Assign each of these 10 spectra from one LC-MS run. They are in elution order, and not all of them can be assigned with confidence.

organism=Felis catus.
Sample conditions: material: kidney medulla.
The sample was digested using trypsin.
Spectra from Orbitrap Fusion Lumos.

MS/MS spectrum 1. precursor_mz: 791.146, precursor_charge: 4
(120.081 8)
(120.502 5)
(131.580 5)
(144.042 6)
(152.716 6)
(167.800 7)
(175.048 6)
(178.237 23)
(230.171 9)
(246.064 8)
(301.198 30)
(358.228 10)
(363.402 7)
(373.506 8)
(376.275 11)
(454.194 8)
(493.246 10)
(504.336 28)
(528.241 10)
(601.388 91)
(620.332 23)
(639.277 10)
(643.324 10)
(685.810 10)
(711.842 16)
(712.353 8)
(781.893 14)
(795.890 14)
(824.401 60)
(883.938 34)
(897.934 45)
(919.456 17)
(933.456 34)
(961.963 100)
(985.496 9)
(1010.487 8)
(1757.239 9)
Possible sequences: {"[TMT6plex]-GAP[Oxidation]GDRGEP[Oxidation]GPP[Oxidation]GPAGFAGPP[Oxidation]GADGQPGAK[TMT6plex]": "very low, 35%"}
What each peak is: [(376.275, "y1"), (504.336, "y3"), (601.388, "y4"), (301.198, "y4²⁺"), (620.332, "y11²⁺"), (358.228, "b2"), (643.324, "b5"), (985.496, "b8"), (493.246, "b8²⁺"), (711.842, "b13²⁺"), (795.890, "b15²⁺"), (824.401, "b16²⁺"), (897.934, "b17²⁺"), (933.456, "b18²⁺"), (961.963, "b19²⁺"), (1010.487, "b20²⁺"), (454.194, "internal PP[Oxidation]GAD"), (120.081, "immonium F"), (230.171, "whole tag")]

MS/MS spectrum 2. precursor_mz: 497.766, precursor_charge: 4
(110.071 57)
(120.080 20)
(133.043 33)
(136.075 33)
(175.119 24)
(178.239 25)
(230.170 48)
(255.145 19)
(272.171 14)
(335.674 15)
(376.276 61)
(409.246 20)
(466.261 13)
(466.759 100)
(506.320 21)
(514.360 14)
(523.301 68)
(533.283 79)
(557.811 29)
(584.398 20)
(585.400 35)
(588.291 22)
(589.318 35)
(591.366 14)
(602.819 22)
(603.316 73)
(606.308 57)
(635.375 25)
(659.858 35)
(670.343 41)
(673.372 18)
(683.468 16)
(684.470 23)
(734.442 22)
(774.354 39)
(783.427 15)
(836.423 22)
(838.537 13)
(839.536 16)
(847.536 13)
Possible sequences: {"[TMT6plex]-DK[TMT6plex]DN[Deamidated]LC[Carbamidomethyl]LHFNPR": "very high, 98%"}
Elemental formula: C81[13C]8H140N22[15N]2O25S
What each peak is: [(175.119, "y1"), (272.171, "y2"), (533.283, "y4"), (670.343, "y5"), (335.674, "y5²⁺"), (783.427, "y6"), (409.246, "b3²⁺"), (466.759, "b4²⁺"), (523.301, "b5²⁺"), (603.316, "b6²⁺"), (659.858, "b7²⁺"), (255.145, "y2-NH3"), (110.071, "immonium H"), (120.080, "immonium F"), (133.043, "immonium C(cam)"), (230.170, "whole tag")]

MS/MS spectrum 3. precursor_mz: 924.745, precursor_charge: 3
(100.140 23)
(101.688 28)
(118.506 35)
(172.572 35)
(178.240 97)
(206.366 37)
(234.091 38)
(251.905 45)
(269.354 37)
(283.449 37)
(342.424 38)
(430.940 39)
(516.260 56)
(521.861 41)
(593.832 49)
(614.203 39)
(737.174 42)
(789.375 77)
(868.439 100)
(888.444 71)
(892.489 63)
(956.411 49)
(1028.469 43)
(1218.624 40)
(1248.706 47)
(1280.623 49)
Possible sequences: {"[TMT6plex]-NGDC[Carbamidomethyl]LVSGDTFTC[Carbamidomethyl]SC[Carbamidomethyl]PAPFSGHR as its M+1 isotope": "low, 60%"}
What each peak is: [(868.439, "y8"), (1028.469, "y9"), (516.260, "b3"), (789.375, "b5"), (888.444, "b6")]

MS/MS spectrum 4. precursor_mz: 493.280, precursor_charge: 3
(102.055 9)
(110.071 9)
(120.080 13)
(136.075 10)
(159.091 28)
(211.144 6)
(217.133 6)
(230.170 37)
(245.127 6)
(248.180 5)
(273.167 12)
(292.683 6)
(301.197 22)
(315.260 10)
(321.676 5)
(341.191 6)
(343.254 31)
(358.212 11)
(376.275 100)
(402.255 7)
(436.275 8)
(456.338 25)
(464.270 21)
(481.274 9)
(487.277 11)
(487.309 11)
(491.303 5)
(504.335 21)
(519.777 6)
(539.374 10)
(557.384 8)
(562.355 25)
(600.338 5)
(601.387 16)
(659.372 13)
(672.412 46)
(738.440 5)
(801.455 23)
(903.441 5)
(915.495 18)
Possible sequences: {"IPFIEYNPQK[TMT6plex]": "very high, 99%"}
Elemental formula: C68[13C]4H109N14[15N]O18
What each peak is: [(376.275, "y1"), (504.335, "y2"), (601.387, "y3"), (301.197, "y3²⁺"), (211.144, "b2"), (358.212, "b3"), (600.338, "b5"), (487.309, "y2-NH3"), (292.683, "y3-NH3²⁺"), (487.277, "prec-H2O³⁺"), (102.055, "immonium E"), (120.080, "immonium F"), (136.075, "immonium Y"), (230.170, "whole tag")]

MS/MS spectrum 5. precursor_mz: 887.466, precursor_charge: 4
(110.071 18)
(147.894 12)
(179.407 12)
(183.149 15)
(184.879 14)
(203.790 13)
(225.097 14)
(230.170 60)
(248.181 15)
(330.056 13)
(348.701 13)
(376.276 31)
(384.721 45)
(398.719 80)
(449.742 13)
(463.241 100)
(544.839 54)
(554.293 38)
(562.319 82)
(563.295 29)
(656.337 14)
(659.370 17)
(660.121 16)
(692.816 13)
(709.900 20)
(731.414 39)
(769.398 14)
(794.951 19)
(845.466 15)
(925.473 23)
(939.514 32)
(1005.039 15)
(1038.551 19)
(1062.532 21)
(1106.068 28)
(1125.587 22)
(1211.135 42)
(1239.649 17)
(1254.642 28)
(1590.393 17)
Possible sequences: {"[TMT6plex]-QGFPHEISPISDMTSTGLSQDK[TMT6plex]PEEK[TMT6plex] as its M+1 isotope": "very high, 99%"}
Elemental formula: C146[13C]12H252N35[15N]3O51S
What each peak is: [(376.276, "y1"), (731.414, "y4"), (544.839, "y5²⁺"), (709.900, "y8²⁺"), (794.951, "y10²⁺"), (845.466, "y11²⁺"), (939.514, "y13²⁺"), (1005.039, "y14²⁺"), (1106.068, "y16²⁺"), (1211.135, "y18²⁺"), (1254.642, "y19²⁺"), (562.319, "b3"), (659.370, "b4"), (398.719, "b5²⁺"), (925.473, "b6"), (463.241, "b6²⁺"), (1038.551, "b7"), (1125.587, "b8"), (563.295, "b8²⁺"), (769.398, "b12²⁺"), (554.293, "b8-H2O²⁺"), (110.071, "immonium H"), (230.170, "whole tag")]

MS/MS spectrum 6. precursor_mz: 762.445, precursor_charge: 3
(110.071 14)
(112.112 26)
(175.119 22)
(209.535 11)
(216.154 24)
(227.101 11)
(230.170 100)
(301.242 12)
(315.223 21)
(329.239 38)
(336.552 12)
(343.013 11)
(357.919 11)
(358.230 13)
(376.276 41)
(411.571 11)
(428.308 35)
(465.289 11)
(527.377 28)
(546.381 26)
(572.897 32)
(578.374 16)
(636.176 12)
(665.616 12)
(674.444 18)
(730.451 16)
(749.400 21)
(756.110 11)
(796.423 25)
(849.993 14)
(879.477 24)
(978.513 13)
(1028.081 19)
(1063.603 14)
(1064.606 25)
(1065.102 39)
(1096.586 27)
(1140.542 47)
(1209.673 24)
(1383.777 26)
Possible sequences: {"[TMT6plex]-VVVFIK[TMT6plex]PSC[Carbamidomethyl]PYC[Carbamidomethyl]K[TMT6plex] as its M+1 isotope": "very high, 99%"}
Elemental formula: C98[13C]12H177N20[15N]3O24S2
What each peak is: [(376.276, "y1"), (796.423, "y4"), (1140.542, "y7"), (749.400, "y8²⁺"), (879.477, "y10²⁺"), (329.239, "b1"), (428.308, "b2"), (527.377, "b3"), (674.444, "b4"), (572.897, "b6²⁺"), (301.242, "a1"), (756.110, "prec-H2O³⁺"), (230.170, "whole tag")]

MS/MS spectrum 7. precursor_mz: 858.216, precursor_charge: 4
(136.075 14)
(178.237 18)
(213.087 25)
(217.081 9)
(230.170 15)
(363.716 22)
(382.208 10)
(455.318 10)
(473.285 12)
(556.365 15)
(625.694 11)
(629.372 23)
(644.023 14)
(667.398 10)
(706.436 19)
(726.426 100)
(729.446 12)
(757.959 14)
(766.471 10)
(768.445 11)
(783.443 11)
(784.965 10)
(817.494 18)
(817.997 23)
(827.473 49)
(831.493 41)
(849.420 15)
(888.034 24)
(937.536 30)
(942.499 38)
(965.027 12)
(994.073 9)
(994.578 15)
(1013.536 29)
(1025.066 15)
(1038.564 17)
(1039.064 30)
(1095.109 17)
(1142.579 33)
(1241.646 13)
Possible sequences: {"SDPDPK[TMT6plex]TPAGK[TMT6plex]AFTGFIVEADTPGVQIGR": "high, 90%"}
Elemental formula: C148[13C]8H247N37[15N]2O47
What each peak is: [(473.285, "y4"), (629.372, "y6"), (726.426, "y7"), (363.716, "y7²⁺"), (827.473, "y8"), (942.499, "y9"), (1013.536, "y10"), (1142.579, "y11"), (1241.646, "y12"), (965.027, "b15²⁺"), (1038.564, "b16²⁺"), (1095.109, "b17²⁺"), (213.087, "internal DP"), (217.081, "internal DT"), (382.208, "internal PGVQ"), (455.318, "internal PK[TMT6plex]"), (556.365, "internal PK[TMT6plex]T"), (667.398, "internal PDPK[TMT6plex]"), (768.445, "internal PDPK[TMT6plex]T"), (230.170, "whole tag"), (1039.064, "b16²⁺ iso1")]

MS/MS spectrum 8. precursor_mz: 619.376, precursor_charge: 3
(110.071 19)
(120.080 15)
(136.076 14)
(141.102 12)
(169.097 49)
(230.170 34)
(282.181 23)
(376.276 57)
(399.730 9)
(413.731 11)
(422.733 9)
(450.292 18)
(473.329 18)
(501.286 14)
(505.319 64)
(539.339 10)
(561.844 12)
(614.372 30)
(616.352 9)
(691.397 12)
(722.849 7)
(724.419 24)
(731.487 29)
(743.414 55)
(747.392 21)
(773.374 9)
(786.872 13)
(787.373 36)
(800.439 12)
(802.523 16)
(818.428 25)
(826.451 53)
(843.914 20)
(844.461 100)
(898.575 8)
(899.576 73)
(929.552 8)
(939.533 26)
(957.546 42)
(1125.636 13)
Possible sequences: {"[TMT6plex]-PSSIETIPAIIEK[TMT6plex]": "very high, 99%"}
Elemental formula: C79[13C]8H148N16[15N]2O25
What each peak is: [(376.276, "y1"), (505.319, "y2"), (731.487, "y4"), (802.523, "y5"), (899.576, "y6"), (450.292, "y6²⁺"), (501.286, "b3"), (614.372, "b4"), (743.414, "b5"), (844.461, "b6"), (957.546, "b7"), (1125.636, "b9"), (826.451, "b6-H2O"), (939.533, "b7-H2O"), (929.552, "a7"), (141.102, "internal PA-CO"), (169.097, "internal PA"), (282.181, "internal IPA"), (230.170, "whole tag")]

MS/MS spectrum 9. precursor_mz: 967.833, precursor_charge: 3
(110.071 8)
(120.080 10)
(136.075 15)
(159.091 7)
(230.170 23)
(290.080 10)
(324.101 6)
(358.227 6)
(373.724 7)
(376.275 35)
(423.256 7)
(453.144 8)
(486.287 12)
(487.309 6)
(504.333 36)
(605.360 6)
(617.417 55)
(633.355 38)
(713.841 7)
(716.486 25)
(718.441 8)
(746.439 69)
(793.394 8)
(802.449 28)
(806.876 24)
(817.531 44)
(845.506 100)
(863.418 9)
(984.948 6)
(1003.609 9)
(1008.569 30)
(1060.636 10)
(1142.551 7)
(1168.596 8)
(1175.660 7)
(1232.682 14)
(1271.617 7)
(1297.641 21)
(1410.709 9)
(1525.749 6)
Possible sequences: {"[TMT6plex]-QQFLVYC[Carbamidomethyl]EIDGSGN[Deamidated]GWTVLQK[TMT6plex]": "very high, 98%"}
Elemental formula: C125[13C]8H203N29[15N]2O39S
What each peak is: [(376.275, "y1"), (504.333, "y2"), (617.417, "y3"), (716.486, "y4"), (817.531, "y5"), (1003.609, "y6"), (1060.636, "y7"), (1175.660, "y8"), (1232.682, "y9"), (358.227, "b1"), (486.287, "b2"), (633.355, "b3"), (746.439, "b4"), (845.506, "b5"), (1008.569, "b6"), (1168.596, "b7"), (1297.641, "b8"), (1525.749, "b10"), (487.309, "y2-NH3"), (605.360, "a3"), (718.441, "a4"), (290.080, "internal C[Carbamidomethyl]E"), (324.101, "internal YC[Carbamidomethyl]"), (453.144, "internal YC[Carbamidomethyl]E"), (120.080, "immonium F"), (136.075, "immonium Y"), (159.091, "immonium W"), (230.170, "whole tag")]

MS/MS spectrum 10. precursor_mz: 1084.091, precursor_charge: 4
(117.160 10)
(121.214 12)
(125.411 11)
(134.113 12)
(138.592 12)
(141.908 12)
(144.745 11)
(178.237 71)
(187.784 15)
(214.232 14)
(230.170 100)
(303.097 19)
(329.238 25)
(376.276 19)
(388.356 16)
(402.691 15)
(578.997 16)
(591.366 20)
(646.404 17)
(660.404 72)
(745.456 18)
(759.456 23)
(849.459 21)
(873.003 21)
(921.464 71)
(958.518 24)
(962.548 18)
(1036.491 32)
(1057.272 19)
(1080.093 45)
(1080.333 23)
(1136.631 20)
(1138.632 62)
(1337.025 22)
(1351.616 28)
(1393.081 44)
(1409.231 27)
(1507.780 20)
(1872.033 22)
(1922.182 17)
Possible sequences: {"[TMT6plex]-VYVEELK[TMT6plex]PTPEGDLEILLQK[TMT6plex]WEN[Deamidated]GEC[Carbamidomethyl]AQK[TMT6plex]": "high, 90%"}
Elemental formula: C184[13C]16H318N40[15N]4O59S
What each peak is: [(376.276, "y1"), (921.464, "y6"), (1036.491, "y7"), (1351.616, "y9"), (1507.780, "y22²⁺"), (329.238, "b1"), (591.366, "b3"), (849.459, "b5"), (962.548, "b6"), (660.404, "b7²⁺"), (759.456, "b9²⁺"), (958.518, "b13²⁺"), (1080.093, "y14-NH3²⁺"), (230.170, "whole tag")]